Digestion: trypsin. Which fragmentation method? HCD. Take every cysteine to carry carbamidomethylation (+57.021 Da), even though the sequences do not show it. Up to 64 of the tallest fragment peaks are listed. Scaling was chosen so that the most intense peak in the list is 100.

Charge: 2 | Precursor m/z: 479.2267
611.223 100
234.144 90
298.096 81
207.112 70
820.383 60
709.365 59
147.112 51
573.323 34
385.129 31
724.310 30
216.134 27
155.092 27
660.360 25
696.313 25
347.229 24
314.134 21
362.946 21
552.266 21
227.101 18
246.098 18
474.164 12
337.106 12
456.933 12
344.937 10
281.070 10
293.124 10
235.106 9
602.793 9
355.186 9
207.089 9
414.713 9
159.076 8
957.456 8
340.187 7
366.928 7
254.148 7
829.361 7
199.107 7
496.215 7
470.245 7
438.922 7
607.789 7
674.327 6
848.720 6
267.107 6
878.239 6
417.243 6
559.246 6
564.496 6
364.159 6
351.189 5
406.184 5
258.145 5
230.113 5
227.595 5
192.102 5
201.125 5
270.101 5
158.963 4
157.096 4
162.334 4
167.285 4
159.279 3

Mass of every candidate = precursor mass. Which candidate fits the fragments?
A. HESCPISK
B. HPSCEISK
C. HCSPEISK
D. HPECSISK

Choice C, HCSPEISK. b and y ions with a match: 7 for A, 6 for B, 10 for C and 7 for D.

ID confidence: 0.99
Explained peaks:
m/z 147.11: y1
m/z 234.14: y2
m/z 347.23: y3
m/z 573.32: y5
m/z 660.36: y6
m/z 820.38: y7
m/z 298.10: b2
m/z 385.13: b3
m/z 611.22: b5
m/z 724.31: b6
m/z 216.13: y2-H2O
m/z 270.10: a2
m/z 696.31: a6
m/z 199.11: int. PE-CO
m/z 201.13: int. IS
m/z 227.10: int. PE
m/z 314.13: int. SPE
m/z 340.19: int. PEI
m/z 474.16: int. CSPE